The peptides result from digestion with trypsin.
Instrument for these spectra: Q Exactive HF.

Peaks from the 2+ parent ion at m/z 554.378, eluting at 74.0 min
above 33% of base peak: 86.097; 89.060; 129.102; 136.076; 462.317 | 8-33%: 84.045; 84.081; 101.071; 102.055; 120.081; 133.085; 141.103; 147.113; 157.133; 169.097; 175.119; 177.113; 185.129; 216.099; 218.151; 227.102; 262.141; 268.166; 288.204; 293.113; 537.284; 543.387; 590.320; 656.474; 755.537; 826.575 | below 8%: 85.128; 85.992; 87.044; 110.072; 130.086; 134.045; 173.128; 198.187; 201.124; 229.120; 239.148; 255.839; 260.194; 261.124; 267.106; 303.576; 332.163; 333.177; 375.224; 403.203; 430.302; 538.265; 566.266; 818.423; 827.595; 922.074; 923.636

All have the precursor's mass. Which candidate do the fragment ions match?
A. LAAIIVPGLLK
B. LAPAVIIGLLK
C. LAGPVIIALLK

B fits best.

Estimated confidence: 0.99
Interpreted peaks:
m/z 84.08: imm. K-NH3
m/z 86.10: imm. L/I
m/z 129.10: y_1-H2O
m/z 130.09: y_1-NH3
m/z 147.11: y_1
m/z 157.13: a_2
m/z 185.13: b_2
m/z 260.19: y_2
m/z 268.17: internal-PAV
m/z 430.30: y_4
m/z 462.32: y_9(2+)
m/z 543.39: y_5
m/z 656.47: y_6
m/z 755.54: y_7
m/z 826.58: y_8
m/z 923.64: y_9